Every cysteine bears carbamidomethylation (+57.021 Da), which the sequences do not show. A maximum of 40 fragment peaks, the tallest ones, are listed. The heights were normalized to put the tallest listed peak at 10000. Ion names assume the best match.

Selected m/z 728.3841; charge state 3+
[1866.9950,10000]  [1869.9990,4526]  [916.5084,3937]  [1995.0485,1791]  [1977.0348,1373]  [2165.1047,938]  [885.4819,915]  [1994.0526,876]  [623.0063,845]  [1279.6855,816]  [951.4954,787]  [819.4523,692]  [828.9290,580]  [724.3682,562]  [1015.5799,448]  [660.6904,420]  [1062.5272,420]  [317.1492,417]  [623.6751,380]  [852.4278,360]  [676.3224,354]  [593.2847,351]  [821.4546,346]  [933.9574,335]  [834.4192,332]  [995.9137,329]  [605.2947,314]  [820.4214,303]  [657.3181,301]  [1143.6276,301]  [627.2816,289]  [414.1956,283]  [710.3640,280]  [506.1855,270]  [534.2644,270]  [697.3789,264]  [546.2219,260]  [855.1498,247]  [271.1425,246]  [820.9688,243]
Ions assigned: y7 = 819.4523 | y8 +P = 916.5084 | y9 +V = 1015.5799 | y11 +GA = 1143.6276 | y16 2+ = 828.9290 | y17 2+ +L = 885.4819 | y18 +P = 1866.9950 | y18 3+ = 623.0063 | y19 +Q = 1995.0485 | b3 +TSQ = 317.1492 | b4 +P = 414.1956 | y16-NH3 2+ = 820.4214 | y19-H2O = 1977.0348 | b6-NH3 = 657.3181
Candidates:
1. TSQPLFTGAHGAVPPAYEVLK	high
Calculated mass: 2182.1423 Da
Share of listed intensity explained: 60%
Bond coverage: 8 of 20
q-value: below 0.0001
Protein: Uncharacterized protein LOC777594 (LOC777594, Q3ZBV6)
Protein's organism: Bos taurus
Precursor neutral mass: 2182.130 Da
Residues whose order the peaks leave open: T1-S2, F6-H10, G11-A12, P15-K21

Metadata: The sample derives from Bos taurus. Sample details: strain: Holstein (donor dams); material: pooled embryos; setting: developed in vivo; time: blastocyst. Enzyme used for proteolysis: trypsin. Instrument for these spectra: timsTOF Pro.